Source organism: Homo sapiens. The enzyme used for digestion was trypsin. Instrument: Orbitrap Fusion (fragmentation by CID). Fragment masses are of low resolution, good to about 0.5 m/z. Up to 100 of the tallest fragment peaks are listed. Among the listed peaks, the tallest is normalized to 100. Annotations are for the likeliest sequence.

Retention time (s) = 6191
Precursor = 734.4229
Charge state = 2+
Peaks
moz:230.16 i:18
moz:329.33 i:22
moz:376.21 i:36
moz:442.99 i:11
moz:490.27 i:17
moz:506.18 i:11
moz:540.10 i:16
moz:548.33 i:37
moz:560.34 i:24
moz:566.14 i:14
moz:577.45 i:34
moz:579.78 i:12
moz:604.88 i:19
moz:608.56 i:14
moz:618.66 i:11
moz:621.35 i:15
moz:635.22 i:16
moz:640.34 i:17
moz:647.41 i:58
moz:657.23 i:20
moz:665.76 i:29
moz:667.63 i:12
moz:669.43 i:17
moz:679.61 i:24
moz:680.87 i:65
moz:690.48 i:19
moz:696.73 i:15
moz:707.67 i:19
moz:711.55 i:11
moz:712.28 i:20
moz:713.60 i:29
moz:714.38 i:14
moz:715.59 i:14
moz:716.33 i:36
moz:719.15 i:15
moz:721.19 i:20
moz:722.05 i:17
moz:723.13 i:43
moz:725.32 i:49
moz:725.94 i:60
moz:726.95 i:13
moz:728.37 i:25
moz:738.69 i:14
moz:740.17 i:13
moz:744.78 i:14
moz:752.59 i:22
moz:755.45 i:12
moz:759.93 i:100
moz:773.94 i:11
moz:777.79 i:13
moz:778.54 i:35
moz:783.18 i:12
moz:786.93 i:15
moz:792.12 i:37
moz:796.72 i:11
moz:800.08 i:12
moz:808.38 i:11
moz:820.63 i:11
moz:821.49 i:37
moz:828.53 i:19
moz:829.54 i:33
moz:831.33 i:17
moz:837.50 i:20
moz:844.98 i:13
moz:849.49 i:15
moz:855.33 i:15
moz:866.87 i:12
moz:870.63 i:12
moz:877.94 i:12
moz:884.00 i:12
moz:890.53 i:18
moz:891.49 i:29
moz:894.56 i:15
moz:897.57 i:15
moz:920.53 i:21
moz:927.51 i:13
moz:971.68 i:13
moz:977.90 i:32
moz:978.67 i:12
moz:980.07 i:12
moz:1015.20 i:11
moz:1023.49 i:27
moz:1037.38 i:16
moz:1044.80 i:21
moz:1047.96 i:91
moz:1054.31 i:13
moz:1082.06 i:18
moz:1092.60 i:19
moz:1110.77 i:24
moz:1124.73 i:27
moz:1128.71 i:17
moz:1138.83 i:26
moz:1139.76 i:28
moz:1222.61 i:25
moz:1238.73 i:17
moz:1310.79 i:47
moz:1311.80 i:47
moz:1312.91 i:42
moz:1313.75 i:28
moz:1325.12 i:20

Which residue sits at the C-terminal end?
K (lysine).

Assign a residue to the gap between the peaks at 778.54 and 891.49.
The residue mass of leucine or isoleucine (L/I) is 113.08, which matches the gap of 112.95.

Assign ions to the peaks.
  376.21 y1
  490.27 y2
  548.33 b3
  560.34 y3-NH3
  577.45 y3
  647.41 b4
  690.48 y4
  725.32 prec-H2O(2+)
  778.54 b5
  821.49 y5
  891.49 b6
  920.53 y6
  1092.60 b8
  1124.73 y8

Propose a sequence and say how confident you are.
1. [+229.1629]-NGFVMLSNK[+229.1629], 99%